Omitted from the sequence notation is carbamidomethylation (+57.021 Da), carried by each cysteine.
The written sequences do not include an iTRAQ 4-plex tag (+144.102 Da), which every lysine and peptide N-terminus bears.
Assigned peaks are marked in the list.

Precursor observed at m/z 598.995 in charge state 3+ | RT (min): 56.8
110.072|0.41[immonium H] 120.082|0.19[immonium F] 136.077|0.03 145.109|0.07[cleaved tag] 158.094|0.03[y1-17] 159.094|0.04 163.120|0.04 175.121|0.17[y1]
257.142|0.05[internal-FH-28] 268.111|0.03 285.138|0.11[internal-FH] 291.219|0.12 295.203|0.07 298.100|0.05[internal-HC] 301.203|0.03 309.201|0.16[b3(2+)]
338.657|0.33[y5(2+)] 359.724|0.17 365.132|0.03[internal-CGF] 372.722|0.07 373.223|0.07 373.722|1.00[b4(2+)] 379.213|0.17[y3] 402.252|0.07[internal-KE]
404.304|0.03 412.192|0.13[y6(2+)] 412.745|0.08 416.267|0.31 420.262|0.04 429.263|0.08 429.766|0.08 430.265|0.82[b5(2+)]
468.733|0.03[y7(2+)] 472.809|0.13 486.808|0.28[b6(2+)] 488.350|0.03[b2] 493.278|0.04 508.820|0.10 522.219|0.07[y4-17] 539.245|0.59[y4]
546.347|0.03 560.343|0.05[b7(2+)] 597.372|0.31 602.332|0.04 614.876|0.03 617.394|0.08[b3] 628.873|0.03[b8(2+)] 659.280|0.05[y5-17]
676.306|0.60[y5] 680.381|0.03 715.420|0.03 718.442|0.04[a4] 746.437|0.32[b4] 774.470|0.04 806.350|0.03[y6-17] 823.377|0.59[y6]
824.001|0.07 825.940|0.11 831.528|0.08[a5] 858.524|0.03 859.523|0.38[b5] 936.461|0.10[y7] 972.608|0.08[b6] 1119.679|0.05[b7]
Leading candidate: AKEELIFHCGFR
Posterior probability: 99%
PTMs: only the fixed ones
Calculated monoisotopic mass: 1793.9490 Da
Explained intensity: 76%
Cleavages seen: 9 of 11
Protein match: Pre-rRNA-processing protein TSR1 homolog (TSR1, Q2NL82)
Organism: Homo sapiens
Precursor neutral mass: 1793.963 Da
Residues whose order the peaks leave open: A1-K2, G10-F11

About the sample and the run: Material from Homo sapiens was analysed. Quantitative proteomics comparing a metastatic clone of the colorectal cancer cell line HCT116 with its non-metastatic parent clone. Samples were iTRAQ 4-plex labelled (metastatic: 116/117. Conditions of this sample: strain: HCT116; material: cells; health: colorectal cancer; itraq mix: metastatic clone (116, 117) vs non-metastatic parent clone (114, 115). The protease here was trypsin. MS instrument: LTQ Orbitrap Velos.